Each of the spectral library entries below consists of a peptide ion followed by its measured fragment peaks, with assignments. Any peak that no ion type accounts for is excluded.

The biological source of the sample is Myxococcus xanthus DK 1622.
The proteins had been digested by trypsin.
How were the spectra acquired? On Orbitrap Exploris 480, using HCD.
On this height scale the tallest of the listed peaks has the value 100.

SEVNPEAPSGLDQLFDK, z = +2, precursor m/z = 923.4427
262.141 5 y2
298.139 19 b3-H2O
316.151 18 b3
341.147 5 NPE internal
409.211 6 y3
412.181 9 b4-H2O
430.193 14 b4
522.293 5 y4
560.290 5 y10 2+
633.327 4 y5-NH3
639.265 6 b6-NH3
650.350 5 y5
656.292 4 b6
699.845 4 y13-H2O 2+
708.855 34 y13 2+
710.306 6 b7-NH3
727.328 14 b7
765.380 7 y6
914.452 6 prec-H2O 2+
935.486 6 y8
1022.534 7 y9
1081.511 21 b11
1101.560 5 y10-H2O
1119.568 100 y10
1190.600 24 y11
1319.655 7 y12
1416.703 65 y13
1530.752 8 y14
P(correct): 99%